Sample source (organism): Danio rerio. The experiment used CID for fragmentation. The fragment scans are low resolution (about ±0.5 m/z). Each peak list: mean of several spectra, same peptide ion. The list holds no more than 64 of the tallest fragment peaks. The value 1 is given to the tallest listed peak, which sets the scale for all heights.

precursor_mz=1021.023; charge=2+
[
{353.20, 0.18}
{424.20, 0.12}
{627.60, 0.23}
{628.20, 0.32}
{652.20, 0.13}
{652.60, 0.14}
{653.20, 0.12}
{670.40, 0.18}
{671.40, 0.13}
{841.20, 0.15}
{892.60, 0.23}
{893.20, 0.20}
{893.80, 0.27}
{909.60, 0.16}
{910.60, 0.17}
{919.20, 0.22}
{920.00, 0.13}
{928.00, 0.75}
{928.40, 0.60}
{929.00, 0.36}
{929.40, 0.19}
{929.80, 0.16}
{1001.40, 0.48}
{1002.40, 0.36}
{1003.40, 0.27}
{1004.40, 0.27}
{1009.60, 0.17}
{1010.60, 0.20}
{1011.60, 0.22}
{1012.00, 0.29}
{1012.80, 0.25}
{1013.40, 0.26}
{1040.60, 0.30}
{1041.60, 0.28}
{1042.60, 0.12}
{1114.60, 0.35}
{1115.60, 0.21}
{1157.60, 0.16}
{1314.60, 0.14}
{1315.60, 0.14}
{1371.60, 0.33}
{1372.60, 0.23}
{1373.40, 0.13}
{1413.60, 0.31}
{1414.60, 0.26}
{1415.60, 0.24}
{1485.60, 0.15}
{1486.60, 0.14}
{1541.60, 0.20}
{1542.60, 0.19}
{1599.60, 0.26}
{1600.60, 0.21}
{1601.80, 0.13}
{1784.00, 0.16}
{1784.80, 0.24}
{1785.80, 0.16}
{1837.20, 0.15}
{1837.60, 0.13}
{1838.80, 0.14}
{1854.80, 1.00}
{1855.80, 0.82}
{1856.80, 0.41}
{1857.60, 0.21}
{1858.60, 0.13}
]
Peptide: ALASVDIGSLIC[Carbamidomethyl]NVGAGGGAAPA - almost certain, 99%
Monoisotopic mass: 2040.0310 Da
Backbone bonds with an ion: 10 of 22
Explained peaks: 424.20 -> b5-H2O, 628.20 -> y9, 652.20 -> b7-H2O, 670.40 -> b7, 841.20 -> y11, 909.60 -> b10-H2O, 1001.40 -> y12, 1002.40 -> y12 isotope, 1012.00 -> precursor-H2O 2+, 1040.60 -> b11, 1114.60 -> y13, 1115.60 -> y13 isotope, 1314.60 -> y15 or b13, 1371.60 -> y16, 1372.60 -> y16 isotope, 1413.60 -> b14, 1414.60 -> b14 isotope, 1541.60 -> b16, 1542.60 -> b16 isotope, 1599.60 -> y18, 1600.60 -> y18 isotope, 1784.00 -> b20, 1854.80 -> b21, 1855.80 -> b21 isotope, 1856.80 -> y21